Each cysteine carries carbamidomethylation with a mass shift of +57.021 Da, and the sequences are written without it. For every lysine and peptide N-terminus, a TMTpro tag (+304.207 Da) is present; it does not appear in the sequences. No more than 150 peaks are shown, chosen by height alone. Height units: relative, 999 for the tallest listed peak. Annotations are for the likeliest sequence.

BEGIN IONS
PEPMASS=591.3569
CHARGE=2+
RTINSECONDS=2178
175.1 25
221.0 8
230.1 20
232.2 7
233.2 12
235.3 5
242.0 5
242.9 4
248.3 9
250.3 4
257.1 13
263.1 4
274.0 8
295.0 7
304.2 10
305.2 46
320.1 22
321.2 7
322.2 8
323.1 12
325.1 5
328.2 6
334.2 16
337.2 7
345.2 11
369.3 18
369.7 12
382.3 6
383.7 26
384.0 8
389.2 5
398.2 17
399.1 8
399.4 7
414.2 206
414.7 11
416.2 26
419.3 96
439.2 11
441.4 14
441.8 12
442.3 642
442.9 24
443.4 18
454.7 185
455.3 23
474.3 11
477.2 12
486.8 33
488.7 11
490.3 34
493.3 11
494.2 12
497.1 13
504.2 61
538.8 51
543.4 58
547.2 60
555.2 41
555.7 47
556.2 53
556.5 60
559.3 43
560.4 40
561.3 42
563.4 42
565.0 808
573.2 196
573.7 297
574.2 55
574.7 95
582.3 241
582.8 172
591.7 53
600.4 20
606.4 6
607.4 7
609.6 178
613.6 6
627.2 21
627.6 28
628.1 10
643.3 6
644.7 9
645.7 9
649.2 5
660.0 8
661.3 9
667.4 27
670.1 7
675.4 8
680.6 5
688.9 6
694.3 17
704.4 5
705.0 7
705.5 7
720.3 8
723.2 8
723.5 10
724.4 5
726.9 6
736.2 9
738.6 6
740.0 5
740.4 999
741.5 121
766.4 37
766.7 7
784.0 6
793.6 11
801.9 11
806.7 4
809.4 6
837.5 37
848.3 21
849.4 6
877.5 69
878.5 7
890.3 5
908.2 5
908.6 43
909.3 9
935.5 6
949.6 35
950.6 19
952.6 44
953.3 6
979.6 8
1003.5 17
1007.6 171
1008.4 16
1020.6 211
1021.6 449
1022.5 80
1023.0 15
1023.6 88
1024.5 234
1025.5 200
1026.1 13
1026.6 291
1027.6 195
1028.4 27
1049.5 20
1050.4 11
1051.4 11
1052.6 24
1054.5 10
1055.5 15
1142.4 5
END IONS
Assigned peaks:
y1 +R: 175.1
y4 +AAV: 416.2
y7 +PQV: 740.4
b1 +H: 442.3
b3 +PQ: 667.4
b4 +V: 766.4
b5 +A: 837.5
b5^2+: 419.3
b6 +A: 908.6
b6^2+: 454.7
b7 +V: 1007.6
a1: 414.2
precursor-18^2+: 582.3
y7 M+1: 741.5
ID: HPQVAAVR (0.98)
Modifications: only the fixed ones
Formula: C46[13C]7H89N15[15N]2O13
Monoisotopic mass: 1180.7001 Da
Precursor mass error: -0.7 ppm
From protein: Acetylornithine aminotransferase (KY5_0302, A0A291Q0Q5)
Organism: Streptomyces formicae
Measured neutral mass: 1180.699 Da
Order taken from the database: P2-Q3

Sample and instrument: Organism(s): Streptomyces formicae. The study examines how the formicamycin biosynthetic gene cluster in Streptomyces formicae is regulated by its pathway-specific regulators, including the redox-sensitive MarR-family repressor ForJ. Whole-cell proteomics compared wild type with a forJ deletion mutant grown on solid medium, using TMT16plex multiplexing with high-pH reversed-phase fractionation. Sample details: material: whole-cell biomass; medium: SFM agar; time: 5 days growth. Protease: trypsin. Spectra were acquired by CID fragmentation; the instrument was Orbitrap Eclipse. The fragment scans are low resolution (about ±0.5 m/z).